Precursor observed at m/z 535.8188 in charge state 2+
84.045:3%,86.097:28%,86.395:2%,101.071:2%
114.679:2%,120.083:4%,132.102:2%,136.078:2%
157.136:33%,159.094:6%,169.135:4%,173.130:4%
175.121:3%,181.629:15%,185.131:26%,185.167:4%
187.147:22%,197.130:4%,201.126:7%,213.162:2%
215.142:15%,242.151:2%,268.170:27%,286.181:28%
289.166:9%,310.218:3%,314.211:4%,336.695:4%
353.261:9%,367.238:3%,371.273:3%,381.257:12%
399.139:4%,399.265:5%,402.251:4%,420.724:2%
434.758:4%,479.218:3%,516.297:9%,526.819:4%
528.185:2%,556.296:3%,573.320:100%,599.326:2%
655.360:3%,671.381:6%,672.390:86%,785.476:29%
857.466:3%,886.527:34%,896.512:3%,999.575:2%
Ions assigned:
175.121 → y1
289.166 → y3
402.251 → y4
516.297 → y5
573.320 → y6
672.390 → y7
336.695 → y7^2+
785.476 → y8
886.527 → y9
185.131 → b2
286.181 → b3
399.265 → b4
556.296 → y6-NH3
655.360 → y7-NH3
434.758 → y9-H2O^2+
268.170 → b3-H2O
381.257 → b4-H2O
157.136 → a2
371.273 → a4
526.819 → prec-H2O^2+
185.167 → LV-CO internal
187.147 → LT-CO internal
197.130 → LT-H2O internal
213.162 → LV internal
215.142 → LT internal
314.211 → TLV internal
86.097 → Imm-L/I
Likeliest peptide: ALTLVGNIGGR
Confidence: 99%
Error: -1.3 ppm; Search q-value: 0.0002; Measured neutral mass: 1069.623 Da; Termini: one end was not made by the enzyme

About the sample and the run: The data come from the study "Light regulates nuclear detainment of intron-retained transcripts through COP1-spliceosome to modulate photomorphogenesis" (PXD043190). The sample under study is from Arabidopsis thaliana. Proteolysis: trypsin. Fragmentation was carried out by HCD, with Orbitrap Fusion as the instrument.